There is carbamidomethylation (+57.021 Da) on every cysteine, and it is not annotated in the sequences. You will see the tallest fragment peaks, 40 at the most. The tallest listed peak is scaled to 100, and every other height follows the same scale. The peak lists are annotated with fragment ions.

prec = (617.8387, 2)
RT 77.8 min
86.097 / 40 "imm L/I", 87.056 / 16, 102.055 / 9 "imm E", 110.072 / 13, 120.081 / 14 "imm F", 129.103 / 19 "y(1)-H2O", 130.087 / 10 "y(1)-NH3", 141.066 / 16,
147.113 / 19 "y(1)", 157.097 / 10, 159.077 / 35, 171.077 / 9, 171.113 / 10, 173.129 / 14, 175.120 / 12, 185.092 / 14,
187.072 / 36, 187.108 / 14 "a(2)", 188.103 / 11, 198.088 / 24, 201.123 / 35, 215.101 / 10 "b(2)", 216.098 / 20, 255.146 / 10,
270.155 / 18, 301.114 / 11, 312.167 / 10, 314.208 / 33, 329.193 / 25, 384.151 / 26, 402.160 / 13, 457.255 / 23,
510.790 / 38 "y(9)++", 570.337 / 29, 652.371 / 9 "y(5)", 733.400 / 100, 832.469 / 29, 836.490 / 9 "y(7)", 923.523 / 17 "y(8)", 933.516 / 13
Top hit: VDPSAITKFEK
Probability correct: 99%
Precursor mass error: +1.9 ppm
Bonds covered: 5 of 10
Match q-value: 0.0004
From protein: ATP synthase subunit alpha, mitochondrial (atp-1, Q9XXK1)
Location: 484-494
Organism: Caenorhabditis elegans
Precursor neutral mass: 1233.663 Da

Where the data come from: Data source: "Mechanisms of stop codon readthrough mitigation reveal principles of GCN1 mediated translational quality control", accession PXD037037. Organisms in this study: Caenorhabditis elegans and Homo sapiens. Protease for the digest: trypsin. The spectra come from Q Exactive HF, and fragmentation was by HCD.